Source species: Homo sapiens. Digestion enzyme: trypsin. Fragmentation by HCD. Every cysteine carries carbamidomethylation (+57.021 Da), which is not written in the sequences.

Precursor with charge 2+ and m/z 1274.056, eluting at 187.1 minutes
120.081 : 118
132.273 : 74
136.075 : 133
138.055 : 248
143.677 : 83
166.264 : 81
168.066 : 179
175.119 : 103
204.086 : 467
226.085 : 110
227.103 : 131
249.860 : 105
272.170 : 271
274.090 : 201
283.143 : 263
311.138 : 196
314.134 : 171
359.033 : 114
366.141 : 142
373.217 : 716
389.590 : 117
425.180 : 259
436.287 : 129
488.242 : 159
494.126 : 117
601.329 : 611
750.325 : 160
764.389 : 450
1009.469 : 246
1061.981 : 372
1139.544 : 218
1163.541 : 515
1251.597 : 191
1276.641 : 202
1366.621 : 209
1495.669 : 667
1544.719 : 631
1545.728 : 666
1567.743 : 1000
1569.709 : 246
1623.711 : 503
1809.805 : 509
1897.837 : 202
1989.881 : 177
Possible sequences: {"YFNPESWQEDLENMYLDTPR": "99%"}
Mods: none | Chemical formula: C114H159N27O38S | Intensity explained: 50% | From protein: Platelet-derived growth factor D (PDGFD, Q9GZP0) | Position in protein: 226-245 | Organism: Homo sapiens | Measured neutral mass: 2546.097 Da | Order taken from the database: Y1-F2, P4-S6, L11-E12, N13-M14
Identified fragments: 373.217 (y(3)); 1495.669 (y(12)); 601.329 (y(5)); 1809.805 (y(14)); 1623.711 (y(13)); 764.389 (y(6)); 1061.981 (y(17)^2); 272.170 (y(2)); 283.143 (a(2)); 425.180 (b(3)); 1009.469 (y(8)); 1366.621 (y(11)); 311.138 (b(2)); 1251.597 (y(10)); 314.134 (int. PES); 488.242 (y(4)); 136.075 (immonium Y); 227.103 (int. PE); 120.081 (immonium F); 175.119 (y(1))